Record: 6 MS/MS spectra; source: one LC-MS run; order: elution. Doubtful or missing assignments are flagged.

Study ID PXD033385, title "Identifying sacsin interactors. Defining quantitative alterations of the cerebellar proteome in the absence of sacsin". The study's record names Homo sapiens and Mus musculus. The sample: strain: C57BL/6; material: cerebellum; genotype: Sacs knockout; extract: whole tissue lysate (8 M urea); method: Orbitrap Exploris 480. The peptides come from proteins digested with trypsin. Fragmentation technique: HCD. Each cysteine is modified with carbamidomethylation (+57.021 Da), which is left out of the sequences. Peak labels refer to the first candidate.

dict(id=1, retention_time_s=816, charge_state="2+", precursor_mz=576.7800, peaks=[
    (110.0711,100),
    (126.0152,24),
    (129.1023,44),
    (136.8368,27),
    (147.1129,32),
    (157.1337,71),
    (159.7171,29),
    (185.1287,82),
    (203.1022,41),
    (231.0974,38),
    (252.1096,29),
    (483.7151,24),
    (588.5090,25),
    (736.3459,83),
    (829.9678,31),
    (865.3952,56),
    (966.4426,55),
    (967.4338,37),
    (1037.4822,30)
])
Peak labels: none
Rank 1: no reliable match

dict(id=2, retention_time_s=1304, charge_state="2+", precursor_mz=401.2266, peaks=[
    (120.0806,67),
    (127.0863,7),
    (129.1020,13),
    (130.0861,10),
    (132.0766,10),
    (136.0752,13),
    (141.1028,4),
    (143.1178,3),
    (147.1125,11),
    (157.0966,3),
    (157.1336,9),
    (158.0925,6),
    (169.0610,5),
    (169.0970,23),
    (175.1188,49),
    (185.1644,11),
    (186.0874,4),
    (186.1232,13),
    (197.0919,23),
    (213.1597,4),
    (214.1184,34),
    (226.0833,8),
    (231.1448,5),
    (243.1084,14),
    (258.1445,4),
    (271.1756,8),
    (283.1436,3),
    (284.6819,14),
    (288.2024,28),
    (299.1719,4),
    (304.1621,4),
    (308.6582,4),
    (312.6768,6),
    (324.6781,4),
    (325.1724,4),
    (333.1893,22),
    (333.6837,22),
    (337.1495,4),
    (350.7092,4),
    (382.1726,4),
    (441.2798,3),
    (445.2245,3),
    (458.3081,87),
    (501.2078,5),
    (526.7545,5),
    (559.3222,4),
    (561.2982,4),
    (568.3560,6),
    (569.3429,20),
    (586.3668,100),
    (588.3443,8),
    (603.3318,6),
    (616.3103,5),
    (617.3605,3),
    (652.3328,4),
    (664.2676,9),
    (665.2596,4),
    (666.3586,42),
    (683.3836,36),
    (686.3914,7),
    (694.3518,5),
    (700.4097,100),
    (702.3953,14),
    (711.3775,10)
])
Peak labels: none
Rank 1: not identified

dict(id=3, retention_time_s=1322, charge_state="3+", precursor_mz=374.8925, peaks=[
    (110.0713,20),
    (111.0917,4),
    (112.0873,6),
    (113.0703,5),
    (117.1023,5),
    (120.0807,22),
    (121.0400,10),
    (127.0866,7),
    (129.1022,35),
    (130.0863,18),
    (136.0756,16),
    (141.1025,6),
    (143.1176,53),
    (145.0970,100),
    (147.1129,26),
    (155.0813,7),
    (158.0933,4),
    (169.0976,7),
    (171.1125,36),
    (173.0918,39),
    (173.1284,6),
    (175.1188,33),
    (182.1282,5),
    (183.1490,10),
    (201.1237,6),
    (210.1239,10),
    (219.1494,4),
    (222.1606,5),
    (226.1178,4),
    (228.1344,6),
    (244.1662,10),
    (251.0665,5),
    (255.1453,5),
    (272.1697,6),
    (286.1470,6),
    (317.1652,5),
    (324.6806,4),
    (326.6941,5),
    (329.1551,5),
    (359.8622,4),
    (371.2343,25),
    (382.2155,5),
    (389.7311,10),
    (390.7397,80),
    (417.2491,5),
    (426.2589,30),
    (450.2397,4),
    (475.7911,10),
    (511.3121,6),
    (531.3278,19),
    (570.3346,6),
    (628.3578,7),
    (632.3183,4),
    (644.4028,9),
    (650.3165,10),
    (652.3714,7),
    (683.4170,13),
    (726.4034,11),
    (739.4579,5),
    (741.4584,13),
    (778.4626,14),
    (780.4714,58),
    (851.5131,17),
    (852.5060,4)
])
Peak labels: none
Rank 1: unknown

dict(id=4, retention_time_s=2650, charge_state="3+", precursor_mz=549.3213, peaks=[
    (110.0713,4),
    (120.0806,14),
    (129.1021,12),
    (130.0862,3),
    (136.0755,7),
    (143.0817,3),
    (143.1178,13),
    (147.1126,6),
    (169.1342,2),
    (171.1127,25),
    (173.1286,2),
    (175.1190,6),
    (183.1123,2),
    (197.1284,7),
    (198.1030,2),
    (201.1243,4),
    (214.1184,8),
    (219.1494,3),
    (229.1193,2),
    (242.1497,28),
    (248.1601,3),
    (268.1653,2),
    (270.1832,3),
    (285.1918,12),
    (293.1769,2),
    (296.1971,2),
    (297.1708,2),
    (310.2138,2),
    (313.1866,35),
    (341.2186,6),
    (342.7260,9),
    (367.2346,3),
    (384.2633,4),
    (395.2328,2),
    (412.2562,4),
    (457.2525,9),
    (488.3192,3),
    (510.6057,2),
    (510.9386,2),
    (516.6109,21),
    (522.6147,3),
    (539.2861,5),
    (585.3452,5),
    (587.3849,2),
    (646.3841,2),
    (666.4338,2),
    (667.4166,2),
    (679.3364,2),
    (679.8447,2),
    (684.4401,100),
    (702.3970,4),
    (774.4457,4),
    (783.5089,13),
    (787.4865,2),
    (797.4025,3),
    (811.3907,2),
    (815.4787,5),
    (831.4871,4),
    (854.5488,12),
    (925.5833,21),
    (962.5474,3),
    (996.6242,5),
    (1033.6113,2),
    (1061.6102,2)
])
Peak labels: F immonium 120.0806 | y1 175.1190 | y5++ 293.1769 | y4 457.2525 | y5 585.3452 | b6 702.3970 | a7 787.4865 | b7 815.4787 | y7 831.4871 | b8 962.5474 | b9 1061.6102
Rank 1: RFIPTSIFVKPQGR (more likely than not)
Probably mixed in: VAAAVPVIISR, charge 2, m/z 548.35; its peaks: b2 171.1127 | b3 242.1497 | b4 313.1866 | b5 412.2562 | y4 488.3192 | y5 587.3849 | y6 684.4401 | y7 783.5089 | y8 854.5488 | y9 925.5833 | y10 996.6242

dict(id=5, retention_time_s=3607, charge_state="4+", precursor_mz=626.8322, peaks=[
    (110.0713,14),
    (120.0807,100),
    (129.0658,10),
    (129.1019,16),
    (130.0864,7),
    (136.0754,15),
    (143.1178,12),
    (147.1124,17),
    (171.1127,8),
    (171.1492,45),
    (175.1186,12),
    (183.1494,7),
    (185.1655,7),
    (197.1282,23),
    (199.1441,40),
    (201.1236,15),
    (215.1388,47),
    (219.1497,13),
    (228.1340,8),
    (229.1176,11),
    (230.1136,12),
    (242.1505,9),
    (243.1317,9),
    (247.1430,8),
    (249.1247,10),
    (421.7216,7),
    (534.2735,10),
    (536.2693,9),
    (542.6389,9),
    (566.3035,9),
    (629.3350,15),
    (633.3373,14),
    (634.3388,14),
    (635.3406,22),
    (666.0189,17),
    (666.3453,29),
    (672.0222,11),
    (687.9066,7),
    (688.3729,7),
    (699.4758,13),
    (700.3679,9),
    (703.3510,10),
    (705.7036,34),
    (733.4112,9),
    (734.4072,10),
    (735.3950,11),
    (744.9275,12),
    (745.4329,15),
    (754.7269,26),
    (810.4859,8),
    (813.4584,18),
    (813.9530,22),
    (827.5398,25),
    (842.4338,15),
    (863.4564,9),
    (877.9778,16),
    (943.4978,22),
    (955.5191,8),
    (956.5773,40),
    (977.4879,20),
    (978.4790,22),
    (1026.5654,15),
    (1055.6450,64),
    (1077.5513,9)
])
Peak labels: H immonium 110.0713 | F immonium 120.0807 | y1-H2O 129.1019 | y1-NH3 130.0864 | y1 147.1124 | a2 215.1388 | b2 243.1317 | y13+++ 542.6389 | y15+++ 629.3350 | y16+++ 672.0222 | y11++ 687.9066 | y17+++ 705.7036 | y12++ 744.9275 | y12++ isotope 745.4329 | y18+++ 754.7269 | y13++ 813.4584 | y13++ isotope 813.9530 | y14++ 877.9778 | y15++ 943.4978
Rank 1: EIFTQMEHNFMNRPVTLLRK (highly likely)
Bond coverage: 9 of 19; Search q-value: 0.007; Protein match: unspecific monooxygenase (Cyp2j9, Q9CRQ9); Location: 126-145; Organism: Mus musculus

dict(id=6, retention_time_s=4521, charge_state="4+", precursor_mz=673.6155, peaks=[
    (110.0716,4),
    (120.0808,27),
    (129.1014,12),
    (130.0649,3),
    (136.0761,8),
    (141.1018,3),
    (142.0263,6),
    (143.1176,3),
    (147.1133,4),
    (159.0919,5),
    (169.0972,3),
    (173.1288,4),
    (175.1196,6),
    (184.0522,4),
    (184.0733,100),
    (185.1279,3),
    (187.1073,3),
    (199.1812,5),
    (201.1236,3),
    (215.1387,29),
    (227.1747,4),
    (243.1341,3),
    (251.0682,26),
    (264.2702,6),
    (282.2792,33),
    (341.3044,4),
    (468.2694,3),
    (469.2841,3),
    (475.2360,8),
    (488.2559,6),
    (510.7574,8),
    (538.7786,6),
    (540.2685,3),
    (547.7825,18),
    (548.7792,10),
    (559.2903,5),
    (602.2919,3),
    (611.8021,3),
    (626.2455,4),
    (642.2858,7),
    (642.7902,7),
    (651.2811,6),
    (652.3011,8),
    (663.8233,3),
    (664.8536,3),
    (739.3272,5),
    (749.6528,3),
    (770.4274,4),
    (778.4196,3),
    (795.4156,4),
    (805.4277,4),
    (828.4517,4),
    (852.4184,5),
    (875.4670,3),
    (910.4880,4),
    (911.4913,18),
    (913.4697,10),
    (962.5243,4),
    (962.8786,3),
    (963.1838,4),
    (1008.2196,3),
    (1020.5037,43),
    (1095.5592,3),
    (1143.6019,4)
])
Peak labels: none
Rank 1: no reliable match